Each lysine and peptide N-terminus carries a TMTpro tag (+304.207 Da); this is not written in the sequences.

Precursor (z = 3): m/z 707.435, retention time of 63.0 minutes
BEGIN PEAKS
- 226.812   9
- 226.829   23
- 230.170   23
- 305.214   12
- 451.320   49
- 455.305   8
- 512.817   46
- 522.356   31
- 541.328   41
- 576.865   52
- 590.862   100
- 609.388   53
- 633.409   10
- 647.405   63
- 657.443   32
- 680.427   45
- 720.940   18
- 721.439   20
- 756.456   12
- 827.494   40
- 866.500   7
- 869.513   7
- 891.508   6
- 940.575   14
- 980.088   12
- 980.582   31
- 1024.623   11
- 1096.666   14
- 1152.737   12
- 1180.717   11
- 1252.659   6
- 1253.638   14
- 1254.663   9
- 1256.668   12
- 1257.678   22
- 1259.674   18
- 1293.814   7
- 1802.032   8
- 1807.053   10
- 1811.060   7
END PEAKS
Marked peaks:
  451.320 y1 +K
  522.356 y2 +A
  609.388 y3 +S
  680.427 y4 +A
  827.494 y5 +F
  940.575 y6 +I
  1096.666 y8 +GV
  455.305 b3(2+) +KTA
  1024.623 b4 +D
  512.817 b4(2+)
  541.328 b5(2+) +G
  1180.717 b6 +V
  590.862 b6(2+)
  647.405 b7(2+) +I
  720.940 b8(2+) +F
  756.456 b9(2+) +A
  305.214 cleaved tag
  721.439 b8(2+) M+1
Match: KTADGVIFASAK
ID confidence: 0.99
Elemental formula: C78[13C]21H165N17[15N]6O26
Monoisotopic mass: 2119.2823 Da
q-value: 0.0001
Protein match: TolB protein (Bd0632, Q6MQ52)
Position in protein: 523-534
Taxon: Bdellovibrio bacteriovorus
Precursor neutral mass: 2119.283 Da
Order taken from the database: K1-A3

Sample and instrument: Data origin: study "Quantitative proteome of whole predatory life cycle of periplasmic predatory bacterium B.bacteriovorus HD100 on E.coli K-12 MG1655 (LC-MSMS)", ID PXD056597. The specimen is from Bdellovibrio bacteriovorus HD100. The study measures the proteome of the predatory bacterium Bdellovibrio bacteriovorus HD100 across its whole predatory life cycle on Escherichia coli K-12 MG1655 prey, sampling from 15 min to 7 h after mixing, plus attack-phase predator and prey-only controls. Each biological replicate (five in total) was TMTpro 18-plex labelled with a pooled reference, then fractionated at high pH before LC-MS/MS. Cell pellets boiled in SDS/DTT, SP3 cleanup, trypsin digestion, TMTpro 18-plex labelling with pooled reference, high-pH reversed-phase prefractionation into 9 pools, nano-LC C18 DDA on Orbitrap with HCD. The protease used was trypsin. Acquisition was done on Orbitrap Fusion Lumos.